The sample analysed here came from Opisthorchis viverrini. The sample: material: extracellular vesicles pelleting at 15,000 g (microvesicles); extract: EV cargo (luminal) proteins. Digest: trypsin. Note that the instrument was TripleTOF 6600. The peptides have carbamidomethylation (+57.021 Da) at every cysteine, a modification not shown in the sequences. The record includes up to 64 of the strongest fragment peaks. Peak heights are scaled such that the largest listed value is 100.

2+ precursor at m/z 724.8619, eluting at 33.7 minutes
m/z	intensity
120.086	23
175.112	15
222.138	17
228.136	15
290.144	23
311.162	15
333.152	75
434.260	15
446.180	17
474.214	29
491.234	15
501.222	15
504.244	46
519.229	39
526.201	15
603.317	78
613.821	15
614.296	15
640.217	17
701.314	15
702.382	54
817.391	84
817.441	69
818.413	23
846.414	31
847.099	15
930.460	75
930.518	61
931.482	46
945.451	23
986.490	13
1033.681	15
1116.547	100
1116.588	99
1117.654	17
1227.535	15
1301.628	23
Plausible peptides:
  FGQWLDVVVDDR - secure
Chemical formula: C66H97N17O20
Calculated mass: 1447.7096 Da
Intensity explained: 50%
Bond coverage: 8 of 11
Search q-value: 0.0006
Annotation:
120.086	23	?
175.112	15	?
222.138	17	?
228.136	15	?
290.144	23	y(2)
311.162	15	?
333.152	75	b(3)
434.260	15	?
446.180	17	?
474.214	29	?
491.234	15	a(4)
501.222	15	b(4)-H2O
504.244	46	y(4)
519.229	39	b(4)
526.201	15	?
603.317	78	y(5)
613.821	15	y(10)-H2O++
614.296	15	b(5)-H2O
640.217	17	?
701.314	15	?
702.382	54	y(6)
817.391	84	y(7)
817.441	69	?
818.413	23	a(7)
846.414	31	b(7)
847.099	15	?
930.460	75	?
930.518	61	?
931.482	46	?
945.451	23	?
986.490	13	?
1033.681	15	?
1116.547	100	?
1116.588	99	y(9)
1117.654	17	?
1227.535	15	?
1301.628	23	y(11)